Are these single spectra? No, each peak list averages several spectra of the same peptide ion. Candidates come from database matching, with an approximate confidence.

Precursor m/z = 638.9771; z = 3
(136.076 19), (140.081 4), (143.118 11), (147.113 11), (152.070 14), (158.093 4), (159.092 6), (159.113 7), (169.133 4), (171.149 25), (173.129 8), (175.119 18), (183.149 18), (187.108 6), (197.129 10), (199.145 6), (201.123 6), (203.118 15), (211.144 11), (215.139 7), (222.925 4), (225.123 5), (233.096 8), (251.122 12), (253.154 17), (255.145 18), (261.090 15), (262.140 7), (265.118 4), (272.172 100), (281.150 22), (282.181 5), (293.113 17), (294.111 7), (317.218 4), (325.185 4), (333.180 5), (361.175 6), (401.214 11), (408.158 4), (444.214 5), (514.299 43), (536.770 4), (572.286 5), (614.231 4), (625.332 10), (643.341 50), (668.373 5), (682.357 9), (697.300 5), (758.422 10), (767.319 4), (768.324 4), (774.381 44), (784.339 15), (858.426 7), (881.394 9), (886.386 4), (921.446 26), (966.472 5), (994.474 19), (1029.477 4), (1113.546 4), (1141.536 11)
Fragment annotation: y1 175.119, y2 272.172, y3 401.214, y4 514.299, y5 643.341, y6 774.381, y7 921.446, b6 697.300, b7 784.339, b8 881.394, b9 994.474, b10 1141.536, y1-NH3 158.093, y2-NH3 255.145, y5-H2O 625.332, a9 966.472, a10 1113.546, internal-PL-CO 183.149, internal-PL 211.144, internal-ME-CO 233.096, internal-ME 261.090, internal-FME 408.158, W immonium 159.092
Proposed peptides:
#1 GI[Dioxidation]WNHGSPLFMEIEPR | high
Formula: C86H127N23O25S
Monoisotopic mass: 1913.9094 Da
Share of listed intensity explained: 57%
Protein's organism: Escherichia coli
Order taken from the database: G1-G6

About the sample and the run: Sampled organism(s): Escherichia coli. Dissociation method: HCD.